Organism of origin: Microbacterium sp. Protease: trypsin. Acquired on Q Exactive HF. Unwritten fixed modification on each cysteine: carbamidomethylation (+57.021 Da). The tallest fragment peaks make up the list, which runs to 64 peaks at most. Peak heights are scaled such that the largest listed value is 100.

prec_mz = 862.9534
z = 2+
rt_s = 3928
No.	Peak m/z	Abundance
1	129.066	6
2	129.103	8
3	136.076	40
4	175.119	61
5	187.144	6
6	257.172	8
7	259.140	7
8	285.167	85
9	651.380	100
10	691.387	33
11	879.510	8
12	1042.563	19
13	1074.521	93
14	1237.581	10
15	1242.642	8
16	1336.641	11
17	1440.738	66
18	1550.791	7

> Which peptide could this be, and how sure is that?
* AGRPTAEYLDYVLTR	0.99

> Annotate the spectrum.
129.066,b_2
136.076,immonium Y
175.119,y_1
257.172,a_3
259.140,y_2-NH3
285.167,b_3
651.380,y_5
879.510,y_7
1042.563,y_8
1074.521,b_10
1237.581,b_11
1242.642,y_10
1336.641,b_12
1440.738,y_12
1550.791,b_14

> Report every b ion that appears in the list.
b2, b3, b10, b11, b12 and b14.

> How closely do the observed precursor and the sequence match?
The m/z should be 862.9519 in theory, so the error is +1.7 ppm.

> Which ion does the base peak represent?
The annotation at m/z 651.380 is y_5, which stands for the last 5 residues (YVLTR), charge 1+.